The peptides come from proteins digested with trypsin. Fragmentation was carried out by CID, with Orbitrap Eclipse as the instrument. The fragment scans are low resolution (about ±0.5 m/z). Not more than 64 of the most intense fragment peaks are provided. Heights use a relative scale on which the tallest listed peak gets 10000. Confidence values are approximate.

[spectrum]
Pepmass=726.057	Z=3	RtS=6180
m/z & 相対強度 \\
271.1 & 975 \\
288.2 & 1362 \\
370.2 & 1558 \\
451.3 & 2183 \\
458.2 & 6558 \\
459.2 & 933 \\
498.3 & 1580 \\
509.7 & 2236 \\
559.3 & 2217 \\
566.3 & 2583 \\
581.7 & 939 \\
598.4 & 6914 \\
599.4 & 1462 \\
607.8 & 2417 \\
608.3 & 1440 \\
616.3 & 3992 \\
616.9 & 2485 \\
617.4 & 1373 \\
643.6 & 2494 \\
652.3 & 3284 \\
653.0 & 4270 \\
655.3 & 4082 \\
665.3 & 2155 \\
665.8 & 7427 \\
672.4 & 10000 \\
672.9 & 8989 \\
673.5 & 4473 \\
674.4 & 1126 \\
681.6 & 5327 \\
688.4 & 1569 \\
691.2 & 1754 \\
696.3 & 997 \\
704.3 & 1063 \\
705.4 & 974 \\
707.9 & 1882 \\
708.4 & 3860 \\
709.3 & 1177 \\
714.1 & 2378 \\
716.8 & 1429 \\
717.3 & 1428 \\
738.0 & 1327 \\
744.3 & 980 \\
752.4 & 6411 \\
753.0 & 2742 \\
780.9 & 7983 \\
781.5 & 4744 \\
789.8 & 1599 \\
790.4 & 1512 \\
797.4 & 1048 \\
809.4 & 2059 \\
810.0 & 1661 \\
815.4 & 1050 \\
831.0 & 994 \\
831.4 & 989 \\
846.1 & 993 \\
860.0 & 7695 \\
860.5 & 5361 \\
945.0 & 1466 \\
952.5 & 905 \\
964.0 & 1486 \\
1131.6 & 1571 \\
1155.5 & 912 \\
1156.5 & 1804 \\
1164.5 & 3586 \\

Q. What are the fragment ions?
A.
m/z 458.2: y(4)
m/z 459.2: y(4) iso1
m/z 559.3: y(5)
m/z 616.3: y(6)
m/z 616.9: b(9)^2+
m/z 672.4: b(10)-H2O^2+
m/z 681.6: b(10)^2+
m/z 707.9: b(11)-H2O^2+
m/z 716.8: b(11)^2+
m/z 744.3: y(8)
m/z 752.4: b(12)^2+
m/z 780.9: b(13)^2+
m/z 809.4: b(14)^2+
m/z 815.4: y(9)
m/z 860.0: b(15)^2+
m/z 964.0: b(17)-H2O^2+
m/z 1131.6: b(8)

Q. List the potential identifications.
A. [+304.2071]-GVPFLEALTEAAGGTPEGR, probability 99%

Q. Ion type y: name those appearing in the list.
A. y4, y5, y6, y8 and y9.

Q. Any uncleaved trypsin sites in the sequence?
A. The peptide contains none.

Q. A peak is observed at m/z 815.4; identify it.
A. m/z 815.4 = y(9); the last 9 residues (AAGGTPEGR), charge 1+.

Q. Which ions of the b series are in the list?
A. b8, b9, b10, b11, b12, b13, b14 and b15.